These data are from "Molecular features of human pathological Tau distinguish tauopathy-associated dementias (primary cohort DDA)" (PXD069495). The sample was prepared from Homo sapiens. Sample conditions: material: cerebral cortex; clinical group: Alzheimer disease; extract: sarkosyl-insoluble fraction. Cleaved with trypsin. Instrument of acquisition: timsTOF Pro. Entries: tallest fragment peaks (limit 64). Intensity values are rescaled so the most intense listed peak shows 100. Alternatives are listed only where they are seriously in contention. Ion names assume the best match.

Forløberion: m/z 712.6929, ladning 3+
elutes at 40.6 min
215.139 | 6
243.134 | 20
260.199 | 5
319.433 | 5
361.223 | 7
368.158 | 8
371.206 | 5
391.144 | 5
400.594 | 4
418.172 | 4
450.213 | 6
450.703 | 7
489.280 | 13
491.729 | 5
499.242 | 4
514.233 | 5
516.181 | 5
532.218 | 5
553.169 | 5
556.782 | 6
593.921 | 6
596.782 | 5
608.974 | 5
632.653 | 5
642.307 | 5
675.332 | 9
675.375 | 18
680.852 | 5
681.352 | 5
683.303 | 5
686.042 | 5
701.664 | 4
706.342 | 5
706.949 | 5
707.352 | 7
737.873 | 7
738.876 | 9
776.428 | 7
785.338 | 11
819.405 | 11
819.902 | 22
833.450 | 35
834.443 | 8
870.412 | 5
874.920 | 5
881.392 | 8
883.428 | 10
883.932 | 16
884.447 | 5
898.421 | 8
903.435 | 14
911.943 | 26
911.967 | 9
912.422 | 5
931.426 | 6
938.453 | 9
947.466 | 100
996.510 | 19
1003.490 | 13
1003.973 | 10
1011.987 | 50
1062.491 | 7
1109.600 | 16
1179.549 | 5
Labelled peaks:
361.223	y3
489.280	y4
675.375	y6
776.428	y7
833.450	y8
996.510	y9
1109.600	y10
680.852	y12(2+)
737.873	y13(2+)
819.405	y14(2+)
883.428	y15(2+)
911.943	y16(2+)
947.466	y17(2+)
1011.987	y18(2+)
243.134	b2
499.242	b5
514.233	b9(2+)
874.920	y15-NH3(2+)
903.435	y16-NH3(2+)
938.453	y17-H2O(2+)
1003.490	y18-NH3(2+)
215.139	a2
681.352	y12(2+) 13C
819.902	y14(2+) 13C
883.932	y15(2+) 13C
Peptide candidates:
1. IEAGQYNNHLYGTSVQSVR [almost certain]
Molecular formula: C92H142N28O31 | Mass error: +8.1 ppm | Cleavages seen: 14 of 18 | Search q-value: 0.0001 | From protein: Disks large homolog 1 (DLG1, Q12959) | Residues: 779-797 | Measured neutral mass: 2135.057 Da